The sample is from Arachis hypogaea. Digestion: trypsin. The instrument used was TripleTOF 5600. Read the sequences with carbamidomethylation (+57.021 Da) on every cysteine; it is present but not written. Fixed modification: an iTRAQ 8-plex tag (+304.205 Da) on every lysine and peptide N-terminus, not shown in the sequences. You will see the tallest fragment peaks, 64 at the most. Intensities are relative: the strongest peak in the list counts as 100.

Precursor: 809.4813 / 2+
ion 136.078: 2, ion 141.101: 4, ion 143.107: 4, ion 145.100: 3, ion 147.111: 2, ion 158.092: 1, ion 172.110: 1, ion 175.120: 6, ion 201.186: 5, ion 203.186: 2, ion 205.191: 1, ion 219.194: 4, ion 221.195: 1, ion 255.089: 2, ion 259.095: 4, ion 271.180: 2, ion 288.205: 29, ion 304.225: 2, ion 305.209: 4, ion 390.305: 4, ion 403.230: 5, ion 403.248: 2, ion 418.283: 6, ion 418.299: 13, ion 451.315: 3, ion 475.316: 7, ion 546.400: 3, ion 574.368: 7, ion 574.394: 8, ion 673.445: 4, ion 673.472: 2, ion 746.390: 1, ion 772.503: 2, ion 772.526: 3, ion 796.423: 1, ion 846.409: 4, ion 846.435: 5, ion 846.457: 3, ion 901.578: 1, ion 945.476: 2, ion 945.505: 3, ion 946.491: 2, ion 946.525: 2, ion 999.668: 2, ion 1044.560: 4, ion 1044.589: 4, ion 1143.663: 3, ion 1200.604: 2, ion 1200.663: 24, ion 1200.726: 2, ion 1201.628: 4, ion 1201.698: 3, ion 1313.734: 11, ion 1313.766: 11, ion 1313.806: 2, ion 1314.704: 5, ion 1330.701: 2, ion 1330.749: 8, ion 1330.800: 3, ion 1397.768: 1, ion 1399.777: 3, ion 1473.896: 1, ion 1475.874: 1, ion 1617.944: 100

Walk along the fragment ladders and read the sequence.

Precursor m/z 809.4813 at 2+ works out to 1616.948 Da neutral mass.

Reading from the C-terminal end, the y series starts at water plus a proton (19.018):
y1 175.120: +156.102 = R
y2 288.205: +113.085 = L/I
y3 403.230: +115.025 = D
y ion 846.435: +443.205 = a gap, not read here
y ion 945.505: +99.070 = V
y ion 1044.560: +99.055 = V
y ion 1200.663: +156.103 = a gap consistent with R, or G + V
Remainder from the last y ion to MH+: 417.29 = L/I with the terminal +304.21

We read the b series from the N-terminus, starting from a proton (1.007):
b1 418.299: +417.292 = L/I with the terminal +304.21
b2 475.316: +57.017 = G
b3 574.394: +99.078 = V
b4 673.445: +99.051 = V
b5 772.526: +99.081 = V
b ion 999.668: +227.142 = a gap consistent with A + R, or L/I + N, or Q + V

Given the precursor mass, the b ion at 999.668 and the y ion at 403.230 break bonds that are 216.06 apart: a gap consistent with D + T, or E + S

Combined: LGVVV{227.142}{216.06}DLR. These steps give only the mass of each gap. L stands for leucine or isoleucine, which have the same mass.

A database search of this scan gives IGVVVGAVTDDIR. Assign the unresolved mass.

227.142: GAV, 227.127 by calculation
216.06: TD, 216.075 by calculation
Whole peptide: calculated 1616.940 Da, measured 1616.948.

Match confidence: 99%
Peak annotations: y(1)-NH3 158.092 | y(1) 175.120 | y(2)-NH3 271.180 | y(2) 288.205 | a(1) 390.305 | y(3) 403.230 | b(1) 418.299 | b(2) 475.316 | a(3) 546.400 | b(3) 574.394 | b(4) 673.445 | b(5) 772.526 | y(8) 846.435 | y(9) 945.505 | b(8) 999.668 | y(10) 1044.560 | y(12) 1200.663 | b(11) 1330.749 | prec 1617.944